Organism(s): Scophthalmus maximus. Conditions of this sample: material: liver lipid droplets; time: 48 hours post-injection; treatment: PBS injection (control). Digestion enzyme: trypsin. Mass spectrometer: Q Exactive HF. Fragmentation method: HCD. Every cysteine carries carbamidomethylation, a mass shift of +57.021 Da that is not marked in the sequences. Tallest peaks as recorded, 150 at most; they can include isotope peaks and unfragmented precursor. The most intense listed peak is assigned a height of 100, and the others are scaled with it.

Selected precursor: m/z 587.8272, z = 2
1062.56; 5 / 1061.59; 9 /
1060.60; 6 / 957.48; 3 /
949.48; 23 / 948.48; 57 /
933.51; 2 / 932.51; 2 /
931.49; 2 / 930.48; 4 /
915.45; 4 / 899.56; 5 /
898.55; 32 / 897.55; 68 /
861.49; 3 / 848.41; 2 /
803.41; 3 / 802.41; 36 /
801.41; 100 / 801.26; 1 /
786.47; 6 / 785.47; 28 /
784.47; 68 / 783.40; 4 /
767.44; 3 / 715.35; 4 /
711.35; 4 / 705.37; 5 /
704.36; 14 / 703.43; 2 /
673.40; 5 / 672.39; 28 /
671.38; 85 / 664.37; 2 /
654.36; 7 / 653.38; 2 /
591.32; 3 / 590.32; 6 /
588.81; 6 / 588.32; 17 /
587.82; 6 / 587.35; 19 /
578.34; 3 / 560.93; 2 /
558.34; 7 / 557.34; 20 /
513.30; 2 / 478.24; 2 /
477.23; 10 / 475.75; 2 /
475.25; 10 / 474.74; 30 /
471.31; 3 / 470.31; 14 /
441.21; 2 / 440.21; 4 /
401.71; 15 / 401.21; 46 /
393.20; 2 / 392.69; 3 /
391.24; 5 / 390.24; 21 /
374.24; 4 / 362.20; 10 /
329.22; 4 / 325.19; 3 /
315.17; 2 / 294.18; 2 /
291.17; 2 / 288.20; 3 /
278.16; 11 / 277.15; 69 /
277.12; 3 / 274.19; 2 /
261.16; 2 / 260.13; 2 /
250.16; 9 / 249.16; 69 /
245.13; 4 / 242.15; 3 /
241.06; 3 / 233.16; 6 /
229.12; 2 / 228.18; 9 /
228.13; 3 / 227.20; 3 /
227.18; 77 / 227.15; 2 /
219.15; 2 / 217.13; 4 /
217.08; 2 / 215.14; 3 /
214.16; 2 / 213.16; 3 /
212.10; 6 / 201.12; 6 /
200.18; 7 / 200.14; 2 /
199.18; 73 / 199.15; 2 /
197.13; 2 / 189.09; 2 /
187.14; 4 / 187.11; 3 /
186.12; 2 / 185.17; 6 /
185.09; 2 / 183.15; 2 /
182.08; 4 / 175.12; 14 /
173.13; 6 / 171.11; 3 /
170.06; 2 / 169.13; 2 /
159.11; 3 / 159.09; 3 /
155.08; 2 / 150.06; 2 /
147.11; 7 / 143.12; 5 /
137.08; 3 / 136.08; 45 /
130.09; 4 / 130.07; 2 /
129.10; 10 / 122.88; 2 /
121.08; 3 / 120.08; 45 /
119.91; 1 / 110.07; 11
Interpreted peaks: 147.11 = y1 +K, 291.17 = y3 +GS, 362.20 = y4 +A, 477.23 = y5 +D, 590.32 = y6 +I, 704.36 = y7 +N, 801.41 = y8 +P, 401.21 = y8^2, 948.48 = y9 +F, 474.74 = y9^2, 227.18 = b2 +IL, 374.24 = b3 +F, 129.10 = y1-H2O, 130.09 = y1-NH3, 783.40 = y8-H2O, 392.69 = y8-NH3^2, 930.48 = y9-H2O, 199.18 = a2, 200.14 = internal NI-CO, 201.12 = internal ID-CO, 212.10 = internal PN, 217.13 = internal FP-CO, 228.13 = internal NI, 229.12 = internal ID, 233.16 = internal LF-CO, 245.13 = internal FP, 261.16 = internal LF, 440.21 = internal PNID, 120.08 = Imm-F, 121.08 = Imm-F 13C, 200.18 = a2 13C, 228.18 = b2 13C, 401.71 = y8^2 13C, 441.21 = internal PNID 13C, 475.25 = y9^2 13C, 478.24 = y5 13C, 591.32 = y6 13C, 802.41 = y8 13C, 803.41 = y8 13C2, 949.48 = y9 13C
Rank 1: ILFPNIDAGSK
Confidence: 0.99
Mods: none
Formula: C54H87N13O16
Matched intensity: 43%
Bond coverage: 8 of 10
Neutral mass: 1173.640 Da
Cleavage: one end was not made by the enzyme
Stretches of unproven order: G9-S10